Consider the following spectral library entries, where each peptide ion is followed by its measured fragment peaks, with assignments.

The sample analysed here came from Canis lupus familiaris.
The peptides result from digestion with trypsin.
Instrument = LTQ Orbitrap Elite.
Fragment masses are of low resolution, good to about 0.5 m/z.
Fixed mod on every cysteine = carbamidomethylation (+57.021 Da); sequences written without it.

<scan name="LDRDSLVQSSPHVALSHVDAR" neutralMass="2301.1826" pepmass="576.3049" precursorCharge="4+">
<mass>688.6 743.7 686.5 752.6 601.5 700.4 246.1 744.5 386.4 853.6 567.6 800.5 799.5 496.0 464.0 701.3 753.5 615.4 801.8 361.3 337.0 606.1 680.2 844.8 644.8 460.2 956.6 670.6 684.4 836.2 519.4 735.0 809.8 611.3 484.2 459.4 507.9 552.9 681.4 702.4 529.2 520.0 728.6 675.4 235.2 868.5 674.8 560.3 724.9 228.2 542.7 621.3 518.2 368.9 687.1 442.0 869.5 401.9 602.7 671.6 928.6 636.0 689.4 284.7</mass>
<relInt>100 83 80 78 72 69 64 63 57 49 47 35 33 29 28 28 25 25 24 23 19 19 19 19 18 18 18 18 18 17 17 17 17 15 14 14 14 14 13 13 13 13 13 12 12 12 12 12 11 11 11 11 11 11 11 10 10 10 10 10 10 10 10 10</relInt>
<annotation>"y13^2+" "" "" "y14^2+" "y11^2+" "b6" "y2" "" "" "b16^2+" "" "" "b7" "" "" "b6 isotope" "" "" "" "y3" "" "" "" "" "" "y4" "" "" "y6" "" "" "" "" "" "" "" "b9^2+" "y10^2+" "" "" "" "" "" "" "" "y8" "" "" "" "y2-18" "" "" "" "" "" "" "" "" "" "" "" "" "" ""</annotation>
</scan>
Confidence in the match: high

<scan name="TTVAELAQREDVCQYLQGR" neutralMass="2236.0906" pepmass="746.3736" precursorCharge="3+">
<mass>883.1 968.7 939.7 812.2 1018.2 776.5 473.3 924.4 636.3 933.1 712.7 703.4 1003.5 1004.2 868.5 801.5 725.8 1313.8 925.5 874.3 360.3 1214.7 737.8 607.9 708.7 704.4 727.0 732.3 869.2 657.5 969.6 884.0 648.3 734.7 686.4 959.8 484.4 814.5 767.9 1032.6 970.7 462.9 598.4 474.3 693.3 719.4 710.7 764.4 1314.8 792.6 865.7 737.1 600.6 668.5 546.6 777.4 805.4 862.6 1023.1 615.0 1269.0 310.8 379.2 1034.3</mass>
<relInt>100 95 91 87 78 77 68 64 59 52 45 43 42 41 39 39 35 34 34 33 29 29 28 28 27 27 27 26 26 26 24 24 23 22 22 22 22 22 21 21 20 20 19 19 19 18 18 18 18 17 17 17 17 17 16 15 15 15 15 15 15 14 14 14</relInt>
<annotation>"b15^2+" "y16^2+" "b16^2+" "y13^2+" "y17^2+" "y12^2+" "y4" "y7" "y5" "y15^2+" "y11^2+" "" "b17^2+" "" "y14^2+" "b14^2+" "" "b12" "y7 isotope" "" "y3" "b11" "b13^2+" "b11^2+" "" "" "" "" "" "b12^2+" "" "" "" "" "b7" "" "" "b8" "" "" "" "y7^2+" "" "y4 isotope" "" "" "" "y6" "b12 isotope" "b14-18^2+" "" "" "" "b7-18" "" "" "" "" "b18-18^2+" "" "" "" "" ""</annotation>
</scan>
Confidence in the match: high

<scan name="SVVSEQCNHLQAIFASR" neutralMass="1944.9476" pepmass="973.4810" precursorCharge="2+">
<mass>880.5 1466.8 792.6 664.5 1282.5 480.3 831.1 1154.6 905.6 956.4 955.5 1353.7 1042.6 1316.7 593.4 714.3 1041.5 1613.7 778.6 1444.8 1156.8 1136.8 1427.5 931.2 1684.9 964.4 1137.6 688.4 1043.6 872.0 793.5 959.4 943.3 876.6 1013.5 912.2 1283.5 965.1 1170.6 906.4 1468.0 1317.6 484.3 1171.5 908.4 1265.5 1155.7 888.7 775.5 935.4 924.1 371.1 624.3 1126.6 983.6 1660.7 1354.6 1264.6 1157.7 887.5 929.2 435.3 1666.8 1109.8</mass>
<relInt>100 97 84 75 66 63 63 53 52 49 47 39 39 39 36 34 27 26 26 26 25 24 24 23 23 23 22 17 17 17 17 16 16 16 15 15 15 14 14 13 13 12 12 12 12 12 11 11 11 11 11 11 11 11 10 10 10 10 10 10 10 10 10 10</relInt>
<annotation>"y15^2+" "b13" "y7" "y6" "" "y4" "y14^2+" "b10" "y8" "" "" "b12" "y9" "y11" "y5" "" "b9" "" "y13-18^2+" "y12" "y10" "" "" "" "b15" "parent-18^2+" "" "" "y9 isotope" "" "y7 isotope" "" "" "" "a9" "" "" "" "" "" "b13 isotope" "y11 isotope" "b5-18" "" "" "" "b10 isotope" "" "y7-17" "" "" "" "" "a10" "" "" "b12 isotope" "b11-18" "y10 isotope" "y8-18" "" "" "b15-18" ""</annotation>
</scan>
Confidence in the match: high